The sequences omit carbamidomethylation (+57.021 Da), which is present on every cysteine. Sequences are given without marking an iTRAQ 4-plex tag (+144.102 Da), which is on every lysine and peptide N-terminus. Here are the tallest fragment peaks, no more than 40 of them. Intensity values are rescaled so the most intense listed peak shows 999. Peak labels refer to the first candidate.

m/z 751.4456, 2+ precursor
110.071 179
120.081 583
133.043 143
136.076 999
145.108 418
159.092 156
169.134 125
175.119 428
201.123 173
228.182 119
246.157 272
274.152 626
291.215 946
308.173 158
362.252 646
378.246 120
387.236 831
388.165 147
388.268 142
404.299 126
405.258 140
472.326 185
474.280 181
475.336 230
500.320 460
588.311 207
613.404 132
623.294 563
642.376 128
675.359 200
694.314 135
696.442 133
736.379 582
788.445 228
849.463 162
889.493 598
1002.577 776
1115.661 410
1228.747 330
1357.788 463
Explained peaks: y1 +R (175.119); y5 (675.359); y6 +L (788.445); y7 +T (889.493); y8 +L (1002.577); y9 +I (1115.661); y10 +L (1228.747); b1 +E (274.152); b2 +L (387.236); b3 +I (500.320); b4 +L (613.404); b5-18 (696.442); a1 (246.157); a3 (472.326); int LCN (388.165); imm. C(cam) (133.043); cleaved tag (145.108)
Interpretation: ELILTLCNLIR
Confidence in the match: 99%
Modified residues: only the fixed ones
Formula: C64[13C]3H120N17[15N]O18S
Matched intensity: 47%
Backbone bonds with an ion: 7 of 10
Neutral mass: 1500.877 Da
Stretches of unproven order: C7-I10

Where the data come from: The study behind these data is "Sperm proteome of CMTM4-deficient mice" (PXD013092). Sample origin: Mus musculus. Experimental condition: material: sperm; itraq mix: Cmtm4 knockout and wild type. Proteolytic enzyme: trypsin. Mass spectrometer used: Q Exactive.